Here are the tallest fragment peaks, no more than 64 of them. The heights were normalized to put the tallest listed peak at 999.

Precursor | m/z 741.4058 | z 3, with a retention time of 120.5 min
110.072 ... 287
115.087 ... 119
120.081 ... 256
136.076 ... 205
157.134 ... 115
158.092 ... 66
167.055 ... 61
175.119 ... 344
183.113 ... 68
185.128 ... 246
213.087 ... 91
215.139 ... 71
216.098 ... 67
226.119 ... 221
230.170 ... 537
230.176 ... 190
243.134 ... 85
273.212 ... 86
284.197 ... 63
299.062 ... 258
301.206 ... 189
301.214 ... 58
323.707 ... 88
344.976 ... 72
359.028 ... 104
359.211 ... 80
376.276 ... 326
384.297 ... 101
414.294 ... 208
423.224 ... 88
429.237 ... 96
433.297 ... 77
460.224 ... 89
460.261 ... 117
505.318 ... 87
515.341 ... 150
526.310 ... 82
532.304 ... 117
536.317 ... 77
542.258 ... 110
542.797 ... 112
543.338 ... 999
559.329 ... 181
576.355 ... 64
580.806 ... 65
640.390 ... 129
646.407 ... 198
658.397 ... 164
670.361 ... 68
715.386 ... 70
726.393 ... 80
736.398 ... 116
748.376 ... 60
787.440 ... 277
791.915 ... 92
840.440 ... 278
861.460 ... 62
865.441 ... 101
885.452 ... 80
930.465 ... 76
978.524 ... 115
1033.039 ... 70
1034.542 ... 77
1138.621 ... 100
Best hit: [+229.1629]-AIEPPPLDAVIEAEHTLR plus a sodium ion in place of a proton (+21.982 Da), site not determined (confidence 40%)
Neutral mass: 2221.196 Da
What each peak is:
110.072	imm H
158.092	y1-NH3
175.119	y1
230.170	tag ion
273.212	a1
284.197	internal-AVI
301.206	b1
414.294	b2
515.341	a3
526.310	y4
542.258	internal-PPPLD[+21.9819]
543.338	b3
640.390	b4
726.393	y6
791.915	y14++
840.440	y15++
1138.621	y10

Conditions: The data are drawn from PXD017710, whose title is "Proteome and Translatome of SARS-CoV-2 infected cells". Organism of origin: Homo sapiens. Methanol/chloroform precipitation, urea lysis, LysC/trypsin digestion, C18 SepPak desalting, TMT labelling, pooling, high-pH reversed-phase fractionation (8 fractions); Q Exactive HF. Experimental condition: run type: fraction series; material: cells; fraction: 3. The protein sample was treated with trypsin for digestion. The instrument was Q Exactive HF, and the fragmentation method was HCD.